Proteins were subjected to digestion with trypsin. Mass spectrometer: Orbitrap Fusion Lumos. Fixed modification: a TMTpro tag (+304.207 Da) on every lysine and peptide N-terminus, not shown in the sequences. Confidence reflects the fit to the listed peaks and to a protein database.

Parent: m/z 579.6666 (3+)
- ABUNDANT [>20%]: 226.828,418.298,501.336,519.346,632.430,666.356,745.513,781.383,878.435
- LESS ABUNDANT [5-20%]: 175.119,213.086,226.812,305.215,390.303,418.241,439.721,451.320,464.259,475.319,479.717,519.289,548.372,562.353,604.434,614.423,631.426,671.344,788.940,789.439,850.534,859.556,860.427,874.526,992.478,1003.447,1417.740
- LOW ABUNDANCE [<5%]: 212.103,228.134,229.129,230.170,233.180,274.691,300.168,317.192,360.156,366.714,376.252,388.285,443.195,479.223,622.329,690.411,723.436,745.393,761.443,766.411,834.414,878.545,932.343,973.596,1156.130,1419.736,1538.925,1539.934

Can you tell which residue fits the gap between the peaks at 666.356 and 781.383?
The gap amounts to 115.027; the matching residue is aspartate (D) at residue mass 115.027.

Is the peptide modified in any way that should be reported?
None.

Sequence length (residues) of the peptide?
13 residues long.

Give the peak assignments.
y1+ = 175.119; NP internal = 212.103; PD internal = 213.086; IN internal = 228.134; y2-NH3+ = 229.129; y3-NH3+ = 300.168; intact tag = 305.215; y3+ = 317.192; PDF internal = 360.156; a1+ = 390.303; y4+ = 418.241; b1+ = 418.298; y8++ = 439.721; b2-H2O+ = 501.336; y5+ = 519.289; b2+ = 519.346; a3+ = 604.434; b3-H2O+ = 614.423; b3+ = 632.430; y6+ = 666.356; b4+ = 745.513; y7+ = 781.383; b5+ = 859.556; y8-H2O+ = 860.427; y8+ = 878.435; y9+ = 992.478

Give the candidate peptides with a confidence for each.
LTLINPDFTTAAR
Probability: 99%

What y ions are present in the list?
y1, y3, y4, y5, y6, y7, y8 and y9.

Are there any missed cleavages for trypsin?
None present.

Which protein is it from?
Flagellar P-ring protein (flgI, Q6MQD7), residues 181 to 193.